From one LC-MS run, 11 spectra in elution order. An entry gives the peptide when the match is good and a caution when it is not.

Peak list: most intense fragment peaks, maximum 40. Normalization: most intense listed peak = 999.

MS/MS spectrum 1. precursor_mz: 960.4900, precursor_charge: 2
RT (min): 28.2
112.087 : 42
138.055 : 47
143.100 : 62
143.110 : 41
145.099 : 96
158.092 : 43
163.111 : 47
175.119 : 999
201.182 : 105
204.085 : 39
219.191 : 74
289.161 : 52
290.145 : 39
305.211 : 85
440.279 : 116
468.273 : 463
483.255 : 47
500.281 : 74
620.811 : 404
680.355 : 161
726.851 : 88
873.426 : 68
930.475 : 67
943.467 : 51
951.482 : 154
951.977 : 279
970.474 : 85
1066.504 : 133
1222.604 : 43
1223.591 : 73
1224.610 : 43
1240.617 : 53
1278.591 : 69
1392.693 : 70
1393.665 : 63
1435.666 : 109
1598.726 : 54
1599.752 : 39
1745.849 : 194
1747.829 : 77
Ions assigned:
m/z 175.119: y(1)
m/z 468.273: b(1)
m/z 620.811: y(10)²⁺
m/z 951.977: precursor-NH3²⁺
m/z 1745.849: b(12)
m/z 680.355: b(3)
m/z 951.482: precursor-H2O²⁺
m/z 440.279: a(1)
m/z 1435.666: y(12)-NH3
m/z 726.851: y(12)²⁺
m/z 305.211: whole tag
m/z 970.474: y(8)
m/z 500.281: y(4)
m/z 1223.591: y(10)-NH3
m/z 873.426: b(12)²⁺
m/z 1240.617: y(10)
m/z 483.255: y(4)-NH3
m/z 1222.604: y(10)-H2O
m/z 158.092: y(1)-NH3
m/z 112.087: R-NH3 immonium
m/z 290.145: y(2)
Possible sequences:
1. [iTRAQ8plex]-YPDNRP[Oxidation]HGYPLDR (confidence 70%)

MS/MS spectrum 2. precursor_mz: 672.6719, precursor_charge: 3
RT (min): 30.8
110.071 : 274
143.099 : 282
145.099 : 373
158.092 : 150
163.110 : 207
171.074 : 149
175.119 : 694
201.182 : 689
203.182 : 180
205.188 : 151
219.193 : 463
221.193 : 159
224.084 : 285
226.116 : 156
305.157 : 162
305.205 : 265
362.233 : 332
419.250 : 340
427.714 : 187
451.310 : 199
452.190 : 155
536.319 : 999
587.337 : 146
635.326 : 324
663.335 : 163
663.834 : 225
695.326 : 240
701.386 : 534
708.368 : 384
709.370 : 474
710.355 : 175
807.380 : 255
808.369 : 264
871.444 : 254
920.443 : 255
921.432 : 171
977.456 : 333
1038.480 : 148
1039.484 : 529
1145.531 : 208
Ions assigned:
m/z 175.119: y(1)
m/z 701.386: b(5)
m/z 977.456: y(9)
m/z 362.233: b(1)
m/z 920.443: y(8)
m/z 871.444: b(7)
m/z 695.326: y(6)
m/z 1145.531: y(11)
m/z 226.116: int. PAG
m/z 158.092: y(1)-NH3
m/z 587.337: b(4)
Possible sequences:
1. [iTRAQ8plex]-GPAGNP[Oxidation]GPAGPQGFQGMR (confidence 40%)

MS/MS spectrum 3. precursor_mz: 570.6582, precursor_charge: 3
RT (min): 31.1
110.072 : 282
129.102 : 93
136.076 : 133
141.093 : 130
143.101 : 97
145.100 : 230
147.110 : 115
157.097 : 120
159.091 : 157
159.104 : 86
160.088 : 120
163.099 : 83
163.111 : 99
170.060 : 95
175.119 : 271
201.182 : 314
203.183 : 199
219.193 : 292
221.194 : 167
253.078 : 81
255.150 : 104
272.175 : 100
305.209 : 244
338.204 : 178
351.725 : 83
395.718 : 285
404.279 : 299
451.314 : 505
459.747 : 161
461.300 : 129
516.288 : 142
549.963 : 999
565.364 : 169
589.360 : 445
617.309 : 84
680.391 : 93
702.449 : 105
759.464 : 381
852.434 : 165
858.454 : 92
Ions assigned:
m/z 451.314: y(1)
m/z 589.360: b(3)
m/z 759.464: b(5)
m/z 404.279: b(1)
m/z 305.209: whole tag
m/z 565.364: y(2)
m/z 852.434: y(5)
m/z 461.300: b(2)
m/z 702.449: b(4)
m/z 680.391: y(3)
Possible sequences:
1. [iTRAQ8plex]-VGQLGVGDN[Deamidated]NK[iTRAQ8plex] (confidence 85%)
2. [iTRAQ8plex]-VGQLGVGDNN[Deamidated]K[iTRAQ8plex] (confidence 15%)
The fragments leave the site open.
Explained intensity: 32% | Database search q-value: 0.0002

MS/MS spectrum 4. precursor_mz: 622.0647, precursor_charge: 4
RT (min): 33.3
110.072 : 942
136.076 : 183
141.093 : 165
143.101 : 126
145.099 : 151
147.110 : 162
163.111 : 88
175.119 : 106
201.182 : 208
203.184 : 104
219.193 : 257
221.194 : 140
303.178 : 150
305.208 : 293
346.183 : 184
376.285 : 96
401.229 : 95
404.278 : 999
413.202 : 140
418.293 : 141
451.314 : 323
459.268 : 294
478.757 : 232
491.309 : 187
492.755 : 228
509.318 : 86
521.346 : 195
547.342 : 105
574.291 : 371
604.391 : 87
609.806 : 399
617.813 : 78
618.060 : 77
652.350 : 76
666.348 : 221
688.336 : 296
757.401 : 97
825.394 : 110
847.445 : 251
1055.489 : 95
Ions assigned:
m/z 110.072: H immonium
m/z 609.806: b(8)²⁺
m/z 574.291: y(6)
m/z 688.336: y(7)
m/z 459.268: y(5)
m/z 847.445: b(5)
m/z 492.755: b(6)²⁺
m/z 666.348: b(9)²⁺
m/z 346.183: y(4)
m/z 136.076: Y immonium
m/z 418.293: b(1)
m/z 413.202: y(8)²⁺
m/z 825.394: y(8)
m/z 175.119: y(1)
m/z 547.342: b(2)
m/z 757.401: b(11)-H2O²⁺
m/z 1055.489: y(10)
m/z 617.813: precursor-NH3⁴⁺
m/z 618.060: precursor-NH3⁴⁺ isotope
Possible sequences:
1. [iTRAQ8plex]-LEGQN[Deamidated]HYALVTEHNDLGGGR (confidence 85%)
2. [iTRAQ8plex]-LEGQ[Deamidated]NHYALVTEHNDLGGGR (confidence 10%)
The fragments leave the site open.
Explained intensity: 51% | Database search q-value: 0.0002

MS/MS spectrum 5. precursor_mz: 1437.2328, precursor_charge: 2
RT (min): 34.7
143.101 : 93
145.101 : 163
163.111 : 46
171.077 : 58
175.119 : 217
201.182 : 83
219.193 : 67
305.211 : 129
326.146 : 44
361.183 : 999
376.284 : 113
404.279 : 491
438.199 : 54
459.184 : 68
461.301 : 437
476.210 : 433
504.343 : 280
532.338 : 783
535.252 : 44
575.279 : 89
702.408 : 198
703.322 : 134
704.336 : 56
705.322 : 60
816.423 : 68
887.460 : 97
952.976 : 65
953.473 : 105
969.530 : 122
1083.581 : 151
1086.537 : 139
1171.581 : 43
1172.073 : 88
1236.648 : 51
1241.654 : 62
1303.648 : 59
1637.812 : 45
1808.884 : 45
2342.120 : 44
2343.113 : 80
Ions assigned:
m/z 361.183: y(3)
m/z 532.338: b(3)
m/z 404.279: b(1)
m/z 461.301: b(2)
m/z 476.210: y(4)
m/z 504.343: a(3)
m/z 175.119: y(1)
m/z 702.408: b(5)
m/z 1083.581: y(10)
m/z 1086.537: y(22)²⁺
m/z 305.211: whole tag
m/z 969.530: b(8)
m/z 376.284: a(1)
m/z 953.473: y(19)²⁺ isotope
m/z 887.460: y(8)
m/z 575.279: y(5)
m/z 2343.113: y(24) isotope
m/z 816.423: y(7)
m/z 459.184: y(4)-NH3
m/z 952.976: y(19)²⁺
m/z 1241.654: y(12)
m/z 171.077: int. P[Oxidation]G
m/z 438.199: int. P[Oxidation]GPP[Oxidation]G
m/z 1236.648: b(11)
m/z 1637.812: y(16)
m/z 2342.120: y(24)
m/z 535.252: int. P[Oxidation]GPP[Oxidation]GP
Possible sequences:
1. [iTRAQ8plex]-VGAP[Oxidation]GPP[Oxidation]GPP[Oxidation]GPP[Oxidation]GESAPVAIQVDGER (confidence 60%)

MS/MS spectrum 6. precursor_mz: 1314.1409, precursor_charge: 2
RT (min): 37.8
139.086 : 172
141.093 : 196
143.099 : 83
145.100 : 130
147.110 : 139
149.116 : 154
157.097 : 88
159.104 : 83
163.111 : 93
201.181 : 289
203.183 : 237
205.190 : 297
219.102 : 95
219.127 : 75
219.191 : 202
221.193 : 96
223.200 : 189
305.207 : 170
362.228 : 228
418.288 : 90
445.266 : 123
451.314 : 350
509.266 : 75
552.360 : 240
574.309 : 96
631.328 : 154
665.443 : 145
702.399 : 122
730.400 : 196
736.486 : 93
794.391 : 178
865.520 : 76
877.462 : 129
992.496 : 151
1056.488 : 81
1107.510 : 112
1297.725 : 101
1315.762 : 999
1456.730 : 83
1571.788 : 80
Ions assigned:
m/z 451.314: y(1)
m/z 552.360: y(2)
m/z 362.228: b(1)
m/z 730.400: b(5)-CH4SO
m/z 794.391: b(5)
m/z 305.207: whole tag
m/z 631.328: b(4)-CH4SO
m/z 992.496: b(7)-CH4SO
m/z 665.443: y(3)
m/z 877.462: b(6)-CH4SO
m/z 445.266: b(2)-CH4SO
m/z 1107.510: b(8)-CH4SO
m/z 574.309: b(3)-CH4SO
m/z 736.486: y(4)
m/z 1456.730: y(10)
m/z 1056.488: b(7)
m/z 1571.788: y(11)
m/z 865.520: y(5)
m/z 509.266: b(2)
Possible sequences:
1. [iTRAQ8plex]-GM[Oxidation]EGVFN[Deamidated]DYGQQDEALTK[iTRAQ8plex] (confidence 95%)
Explained intensity: 41% | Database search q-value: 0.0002

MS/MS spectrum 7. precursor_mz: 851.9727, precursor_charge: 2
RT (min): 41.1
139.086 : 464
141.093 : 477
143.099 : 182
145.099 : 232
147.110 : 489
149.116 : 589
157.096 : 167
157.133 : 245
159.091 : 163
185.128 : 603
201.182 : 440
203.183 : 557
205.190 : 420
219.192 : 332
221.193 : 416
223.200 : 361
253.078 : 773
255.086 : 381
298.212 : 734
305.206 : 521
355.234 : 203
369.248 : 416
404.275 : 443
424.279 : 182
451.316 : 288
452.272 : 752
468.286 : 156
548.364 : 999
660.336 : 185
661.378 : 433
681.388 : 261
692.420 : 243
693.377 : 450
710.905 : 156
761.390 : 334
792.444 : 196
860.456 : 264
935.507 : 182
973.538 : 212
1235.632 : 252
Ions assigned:
m/z 548.364: y(2)
m/z 298.212: b(3)
m/z 185.128: b(2)
m/z 369.248: b(4)
m/z 451.316: y(1)
m/z 1235.632: y(9)
m/z 157.133: a(2)
m/z 692.420: y(4)
m/z 935.507: y(6)
m/z 159.091: W immonium
Possible sequences:
1. AILAVGGWNEGSPK[iTRAQ8plex] (confidence 99%)
Explained intensity: 27% | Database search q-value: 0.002

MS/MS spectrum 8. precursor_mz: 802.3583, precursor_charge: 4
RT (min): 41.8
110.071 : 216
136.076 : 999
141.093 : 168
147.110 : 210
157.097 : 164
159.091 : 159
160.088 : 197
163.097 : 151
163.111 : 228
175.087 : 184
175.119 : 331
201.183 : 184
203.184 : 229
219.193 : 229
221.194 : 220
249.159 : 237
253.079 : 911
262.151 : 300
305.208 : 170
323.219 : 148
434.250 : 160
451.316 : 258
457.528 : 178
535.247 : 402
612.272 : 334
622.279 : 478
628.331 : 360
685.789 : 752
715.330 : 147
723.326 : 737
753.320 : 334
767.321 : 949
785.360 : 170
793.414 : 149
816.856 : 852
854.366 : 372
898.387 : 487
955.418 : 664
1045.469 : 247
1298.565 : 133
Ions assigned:
m/z 136.076: Y immonium
m/z 723.326: y(7)
m/z 955.418: y(9)
m/z 622.279: y(6)
m/z 535.247: y(5)
m/z 854.366: y(8)
m/z 175.119: y(1)
m/z 262.151: y(2)
m/z 110.071: H immonium
m/z 434.250: b(1)
Possible sequences:
1. [iTRAQ8plex]-ESHPHDMN[Deamidated]MYVFIEDVTMTSGSESR isolated at M+2 (confidence 70%)
2. [iTRAQ8plex]-ESHPHDMNMYVFIEDVTMTSGSESR isolated at M+3 (confidence 15%)
Either deamidation, or the instrument picked a heavier isotope.

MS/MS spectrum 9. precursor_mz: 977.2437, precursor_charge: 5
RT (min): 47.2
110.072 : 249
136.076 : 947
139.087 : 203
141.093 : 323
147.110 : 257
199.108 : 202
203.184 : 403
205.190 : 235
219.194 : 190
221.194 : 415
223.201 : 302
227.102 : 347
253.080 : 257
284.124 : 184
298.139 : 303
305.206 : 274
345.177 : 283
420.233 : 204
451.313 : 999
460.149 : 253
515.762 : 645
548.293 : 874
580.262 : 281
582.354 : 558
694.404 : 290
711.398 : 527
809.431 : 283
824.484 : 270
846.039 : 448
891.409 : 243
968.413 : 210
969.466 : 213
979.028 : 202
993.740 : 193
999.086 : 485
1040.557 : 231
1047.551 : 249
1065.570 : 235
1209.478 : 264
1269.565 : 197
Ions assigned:
m/z 451.313: y(1)
m/z 136.076: Y immonium
m/z 548.293: b(3)
m/z 515.762: b(7)²⁺
m/z 582.354: y(2)
m/z 711.398: y(3)
m/z 298.139: int. PEA
m/z 824.484: y(4)
m/z 460.149: int. PC[Carbamidomethyl]SD
m/z 110.072: H immonium
m/z 1040.557: y(6)
m/z 284.124: int. ADP
Possible sequences:
1. [iTRAQ8plex]-GADPNRN[Deamidated]WGHHWNENGASDNPC[Carbamidomethyl]SDIYAGPEAFSEIEMK[iTRAQ8plex] (confidence 35%)
2. [iTRAQ8plex]-GADPN[Deamidated]RNWGHHWNENGASDNPC[Carbamidomethyl]SDIYAGPEAFSEIEMK[iTRAQ8plex] (confidence 10%)
3. [iTRAQ8plex]-GADPNRNWGHHWNEN[Deamidated]GASDNPC[Carbamidomethyl]SDIYAGPEAFSEIEMK[iTRAQ8plex] (confidence 10%)
The fragments leave the site open.

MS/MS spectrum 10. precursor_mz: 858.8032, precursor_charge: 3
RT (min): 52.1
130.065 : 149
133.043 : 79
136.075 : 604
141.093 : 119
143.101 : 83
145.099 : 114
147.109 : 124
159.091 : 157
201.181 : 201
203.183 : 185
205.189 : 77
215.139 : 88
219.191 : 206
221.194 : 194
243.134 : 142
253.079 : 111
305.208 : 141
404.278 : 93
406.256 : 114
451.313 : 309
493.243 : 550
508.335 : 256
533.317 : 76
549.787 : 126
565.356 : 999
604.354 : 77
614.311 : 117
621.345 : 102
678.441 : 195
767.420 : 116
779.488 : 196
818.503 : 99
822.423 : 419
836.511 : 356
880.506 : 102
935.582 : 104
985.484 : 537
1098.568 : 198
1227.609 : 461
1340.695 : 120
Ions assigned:
m/z 136.075: Y immonium
m/z 451.313: y(1)
m/z 779.488: y(4)
m/z 678.441: y(3)
m/z 305.208: whole tag
m/z 767.420: b(4)
m/z 880.506: b(5)
m/z 133.043: C(cam) immonium
m/z 604.354: b(3)
m/z 533.317: b(2)
Possible sequences:
1. [iTRAQ8plex]-LDAYINN[Deamidated]C[Carbamidomethyl]LNSLVTQVK[iTRAQ8plex] (confidence 25%)
2. [iTRAQ8plex]-LDAYIN[Deamidated]NC[Carbamidomethyl]LNSLVTQVK[iTRAQ8plex] (confidence 20%)
3. [iTRAQ8plex]-LDAYINNC[Carbamidomethyl]LN[Deamidated]SLVTQVK[iTRAQ8plex] (confidence 20%)

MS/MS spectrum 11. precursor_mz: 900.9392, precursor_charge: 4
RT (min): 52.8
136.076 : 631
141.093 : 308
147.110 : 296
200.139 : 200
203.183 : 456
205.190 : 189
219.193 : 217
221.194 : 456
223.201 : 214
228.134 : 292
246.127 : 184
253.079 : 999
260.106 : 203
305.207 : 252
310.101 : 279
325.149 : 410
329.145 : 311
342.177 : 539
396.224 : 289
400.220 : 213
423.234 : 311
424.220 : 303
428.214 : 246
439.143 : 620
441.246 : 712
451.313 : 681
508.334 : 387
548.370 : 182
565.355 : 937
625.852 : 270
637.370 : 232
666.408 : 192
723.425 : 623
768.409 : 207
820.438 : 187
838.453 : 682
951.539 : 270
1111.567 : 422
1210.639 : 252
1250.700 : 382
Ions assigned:
m/z 565.355: y(3)
m/z 441.246: b(4)
m/z 838.453: y(6)
m/z 451.313: y(1)
m/z 136.076: Y immonium
m/z 723.425: y(5)
m/z 342.177: b(3)
m/z 1111.567: y(8)
m/z 325.149: b(3)-NH3
m/z 508.334: y(2)
m/z 329.145: int. VGDG
m/z 423.234: b(4)-H2O
m/z 424.220: b(4)-NH3
m/z 228.134: b(2)
m/z 951.539: y(7)
m/z 1210.639: y(9)
m/z 637.370: b(6)
m/z 768.409: b(7)
m/z 260.106: int. VC[Carbamidomethyl]
m/z 200.139: a(2)
m/z 666.408: y(4)
m/z 820.438: y(6)-H2O
Possible sequences:
1. QVNVPVMTNADC[Carbamidomethyl]DSVYGIVGDGVVC[Carbamidomethyl]IDGTGGK[iTRAQ8plex] (confidence 90%)
Explained intensity: 60% | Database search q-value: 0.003

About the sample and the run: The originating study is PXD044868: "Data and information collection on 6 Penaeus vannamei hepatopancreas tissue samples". Sample source (organism): Penaeus vannamei. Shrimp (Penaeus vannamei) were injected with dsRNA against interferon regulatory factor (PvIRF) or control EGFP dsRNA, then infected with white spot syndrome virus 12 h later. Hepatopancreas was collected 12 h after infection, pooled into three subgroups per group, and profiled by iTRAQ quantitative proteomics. The sample: material: hepatopancreas; treatment: white spot syndrome virus infection; time: 12 h post infection. The peptides result from digestion with trypsin. The data come from Q Exactive HF.